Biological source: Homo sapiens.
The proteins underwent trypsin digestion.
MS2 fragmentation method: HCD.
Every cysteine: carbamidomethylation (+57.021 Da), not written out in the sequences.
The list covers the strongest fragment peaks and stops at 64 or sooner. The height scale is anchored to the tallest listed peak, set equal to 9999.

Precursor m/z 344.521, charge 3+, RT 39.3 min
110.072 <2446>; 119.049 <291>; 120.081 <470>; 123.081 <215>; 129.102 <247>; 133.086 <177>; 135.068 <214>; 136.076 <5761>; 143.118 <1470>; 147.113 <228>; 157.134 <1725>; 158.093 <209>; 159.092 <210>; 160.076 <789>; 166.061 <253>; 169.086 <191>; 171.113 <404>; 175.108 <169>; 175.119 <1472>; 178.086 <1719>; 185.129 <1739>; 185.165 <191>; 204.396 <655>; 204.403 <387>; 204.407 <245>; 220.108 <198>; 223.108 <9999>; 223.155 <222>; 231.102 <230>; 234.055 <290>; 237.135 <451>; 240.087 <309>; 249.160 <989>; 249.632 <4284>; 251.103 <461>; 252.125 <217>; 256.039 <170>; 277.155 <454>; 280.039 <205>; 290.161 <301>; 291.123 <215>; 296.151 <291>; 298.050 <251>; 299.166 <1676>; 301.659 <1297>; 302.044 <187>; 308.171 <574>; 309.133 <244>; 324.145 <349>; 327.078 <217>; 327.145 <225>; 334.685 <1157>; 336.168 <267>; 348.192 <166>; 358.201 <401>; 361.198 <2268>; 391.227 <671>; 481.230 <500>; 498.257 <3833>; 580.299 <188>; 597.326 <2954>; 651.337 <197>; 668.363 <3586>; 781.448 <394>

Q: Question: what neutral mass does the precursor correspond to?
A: 1030.541 Da. Working: subtract the proton mass 1.00728 from the m/z, then multiply by 3.

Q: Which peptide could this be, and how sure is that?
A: SYLAVHWR, very high, 99%

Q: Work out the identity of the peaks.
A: a2 = 223.108; Y immonium = 136.076; y3^2 = 249.632; y3 = 498.257; y5 = 668.363; y4 = 597.326; H immonium = 110.072; y2 = 361.198; int. LA = 185.129; int. LA-CO = 157.134; y4^2 = 299.166; y1 = 175.119; int. AV-CO = 143.118; y5^2 = 334.685; int. YL-CO = 249.160; y6^2 = 391.227; int. AVH = 308.171; y3-NH3 = 481.230; b2 = 251.103; int. YL = 277.155; int. VH = 237.135; int. AV = 171.113; y6 = 781.448; int. HW = 324.145; int. HW-CO = 296.151; W immonium = 159.092; y1-NH3 = 158.093; y5-NH3 = 651.337; y4-NH3 = 580.299; int. YLA = 348.192